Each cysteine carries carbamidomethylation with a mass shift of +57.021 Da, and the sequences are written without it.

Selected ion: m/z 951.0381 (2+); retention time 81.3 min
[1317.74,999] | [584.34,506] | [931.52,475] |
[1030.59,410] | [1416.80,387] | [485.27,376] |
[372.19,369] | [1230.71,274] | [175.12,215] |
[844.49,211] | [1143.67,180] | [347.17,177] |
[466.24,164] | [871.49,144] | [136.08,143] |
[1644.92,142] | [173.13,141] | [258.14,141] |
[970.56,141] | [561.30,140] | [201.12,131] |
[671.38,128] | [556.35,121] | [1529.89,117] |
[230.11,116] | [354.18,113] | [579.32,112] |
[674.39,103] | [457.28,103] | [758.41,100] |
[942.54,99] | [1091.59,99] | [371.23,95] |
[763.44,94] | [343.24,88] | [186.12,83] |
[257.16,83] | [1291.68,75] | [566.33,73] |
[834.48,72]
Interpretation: AGKDLVSSLVSGLLTIGDR 99%
Mods: none
Elemental formula: C82H145N23O28
Matched intensity: 86%
Bond coverage: 13 of 18
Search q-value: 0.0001
Observed mass: 1900.062 Da
Identified fragments: 1317.74 is y13 | 584.34 is b6 | 931.52 is y9 | 1030.59 is y10 | 1416.80 is y14 | 485.27 is b5 | 372.19 is b4 | 1230.71 is y12 | 175.12 is y1 | 844.49 is y8 | 1143.67 is y11 | 347.17 is y3 | 871.49 is b9 | 1644.92 is y16 | 173.13 is SL-CO internal | 258.14 is SGL internal | 970.56 is b10 | 561.30 is y5 | 201.12 is SL internal | 671.38 is b7 | 556.35 is a6 | 1529.89 is y15 | 354.18 is b4-H2O | 674.39 is y6 | 457.28 is a5 | 758.41 is b8 | 371.23 is SGLL internal | 186.12 is GK internal | 257.16 is b3 | 566.33 is b6-H2O

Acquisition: Source species: Psylliodes chrysocephalus. Conditions of this sample: material: whole body, adult females (pool of 4). Proteins were digested with trypsin. Spectra from Q Exactive, fragmentation method HCD.